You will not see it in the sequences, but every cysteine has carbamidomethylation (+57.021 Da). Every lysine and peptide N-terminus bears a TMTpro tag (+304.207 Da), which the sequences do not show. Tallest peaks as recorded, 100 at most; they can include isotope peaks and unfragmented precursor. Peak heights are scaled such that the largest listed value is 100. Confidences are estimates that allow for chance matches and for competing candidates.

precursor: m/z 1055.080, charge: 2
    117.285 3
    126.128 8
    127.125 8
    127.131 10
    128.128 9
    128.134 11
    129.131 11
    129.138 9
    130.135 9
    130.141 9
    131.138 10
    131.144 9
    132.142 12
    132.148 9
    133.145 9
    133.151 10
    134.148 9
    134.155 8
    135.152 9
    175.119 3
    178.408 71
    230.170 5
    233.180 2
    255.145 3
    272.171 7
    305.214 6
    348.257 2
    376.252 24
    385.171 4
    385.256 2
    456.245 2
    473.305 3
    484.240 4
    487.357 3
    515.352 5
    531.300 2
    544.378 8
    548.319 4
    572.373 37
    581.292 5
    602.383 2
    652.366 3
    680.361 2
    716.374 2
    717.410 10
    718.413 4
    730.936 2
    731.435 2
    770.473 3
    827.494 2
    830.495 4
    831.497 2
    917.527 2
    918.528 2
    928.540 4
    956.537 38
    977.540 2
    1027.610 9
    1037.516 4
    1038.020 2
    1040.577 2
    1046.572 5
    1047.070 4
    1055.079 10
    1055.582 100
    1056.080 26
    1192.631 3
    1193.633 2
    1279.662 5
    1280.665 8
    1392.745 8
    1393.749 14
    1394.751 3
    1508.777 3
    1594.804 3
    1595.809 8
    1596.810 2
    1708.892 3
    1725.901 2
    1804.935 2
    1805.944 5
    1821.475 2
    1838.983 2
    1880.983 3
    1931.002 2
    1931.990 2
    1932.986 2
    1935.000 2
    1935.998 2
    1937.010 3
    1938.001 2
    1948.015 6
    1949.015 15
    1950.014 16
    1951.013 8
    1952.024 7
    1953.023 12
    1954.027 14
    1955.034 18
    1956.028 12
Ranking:
1) PLSDISSQTQSIYIPR [confident]
Mods: only the fixed ones
Calculated monoisotopic mass: 2108.1438 Da
Cleavages seen: 10 of 15
Source protein: V-type proton ATPase catalytic subunit A (ATP6V1A, P38606)
Neutral mass: 2108.145 Da
Residues whose order the peaks leave open: P1-L2, S7-Q8, T9-I12
Fragment ions:
- tag reporter, 126.128
- tag reporter, 127.125
- tag reporter, 127.131
- tag reporter, 128.128
- tag reporter, 128.134
- tag reporter, 129.131
- tag reporter, 129.138
- tag reporter, 130.135
- tag reporter, 130.141
- tag reporter, 131.138
- tag reporter, 131.144
- tag reporter, 132.142
- tag reporter, 132.148
- tag reporter, 133.145
- tag reporter, 133.151
- tag reporter, 134.148
- tag reporter, 134.155
- tag reporter, 135.152
- y1, 175.119
- y2-NH3, 255.145
- y2, 272.171
- whole tag, 305.214
- y3, 385.256
- a2, 487.357
- b2, 515.352
- y4, 548.319
- b3, 602.383
- b4, 717.410
- b4 M+1, 718.413
- b5, 830.495
- b5 M+1, 831.497
- b6, 917.527
- b6 M+1, 918.528
- y8, 977.540
- precursor-NH3++, 1046.572
- precursor-NH3++ M+1, 1047.070
- precursor++, 1055.079
- y10, 1192.631
- y10 M+1, 1193.633
- y11, 1279.662
- y12, 1392.745
- y14, 1594.804

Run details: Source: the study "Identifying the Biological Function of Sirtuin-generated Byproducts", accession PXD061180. The sample is from Homo sapiens. Sample details: strain: HCT116; material: cell lysate; extract: soluble fraction after 48-58 °C heat gradient; multiplexed treatments: water control, O-acetyl-ADP-ribose, ADP-ribose, nicotinamide, NAD, AMP (1 mM each). Peptides were produced with trypsin as the protease. Peptides were fragmented with HCD and the spectra were recorded on Orbitrap Fusion Lumos.